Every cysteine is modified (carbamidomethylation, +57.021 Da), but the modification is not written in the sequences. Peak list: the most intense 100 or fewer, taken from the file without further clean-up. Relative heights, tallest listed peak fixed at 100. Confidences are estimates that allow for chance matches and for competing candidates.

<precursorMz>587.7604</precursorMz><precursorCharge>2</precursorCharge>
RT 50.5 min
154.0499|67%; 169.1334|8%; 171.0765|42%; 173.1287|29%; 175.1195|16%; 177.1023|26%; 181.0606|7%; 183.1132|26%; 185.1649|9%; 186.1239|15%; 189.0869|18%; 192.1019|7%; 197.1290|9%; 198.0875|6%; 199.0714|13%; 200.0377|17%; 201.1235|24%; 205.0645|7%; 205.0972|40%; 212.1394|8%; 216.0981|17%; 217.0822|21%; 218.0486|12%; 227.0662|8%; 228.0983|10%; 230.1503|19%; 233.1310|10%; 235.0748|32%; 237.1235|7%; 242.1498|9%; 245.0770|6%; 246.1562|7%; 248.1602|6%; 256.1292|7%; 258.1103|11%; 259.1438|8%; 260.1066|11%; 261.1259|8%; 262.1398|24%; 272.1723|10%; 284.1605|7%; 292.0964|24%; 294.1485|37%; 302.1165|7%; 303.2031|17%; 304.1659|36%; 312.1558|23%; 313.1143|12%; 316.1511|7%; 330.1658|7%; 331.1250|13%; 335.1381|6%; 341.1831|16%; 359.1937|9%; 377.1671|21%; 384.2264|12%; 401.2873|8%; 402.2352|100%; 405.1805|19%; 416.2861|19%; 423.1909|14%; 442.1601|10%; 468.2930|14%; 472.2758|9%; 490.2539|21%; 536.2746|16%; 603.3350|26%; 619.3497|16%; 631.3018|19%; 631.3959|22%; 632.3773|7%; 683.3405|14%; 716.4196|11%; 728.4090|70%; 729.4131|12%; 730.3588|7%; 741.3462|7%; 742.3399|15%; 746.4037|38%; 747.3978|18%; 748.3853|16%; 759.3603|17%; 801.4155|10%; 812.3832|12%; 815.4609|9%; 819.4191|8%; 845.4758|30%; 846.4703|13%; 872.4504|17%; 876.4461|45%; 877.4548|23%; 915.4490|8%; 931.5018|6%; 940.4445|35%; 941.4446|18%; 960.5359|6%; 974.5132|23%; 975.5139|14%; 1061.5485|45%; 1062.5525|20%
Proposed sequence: SM[Oxidation]GAEFLEM[Oxidation]K
Assignment confidence: fairly high
Monoisotopic mass: 1173.5046 Da | Precursor mass error: +1.4 ppm | Backbone bonds with an ion: 7 of 9 | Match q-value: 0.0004 | Stretches of unproven order: S1-M2, M9-K10
Matched peaks: y8-CH4SO = 876.45, b2-CH4SO = 171.08, y2 = 294.15, y8 = 940.44, b2 = 235.07, b3 = 292.10, y8-CH4SO 13C = 877.45, y2-CH4SO = 230.15, y3-H2O = 405.18, y8 13C = 941.44, y6-CH4SO = 748.39, y4 = 536.27, y5 = 683.34, y3 = 423.19, y6 = 812.38, b3-CH4SO = 228.10, y3-CH4SO = 359.19, y4-CH4SO = 472.28, y7-CH4SO = 819.42

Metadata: The peptides come from proteins digested with trypsin. Spectrometer: Q Exactive.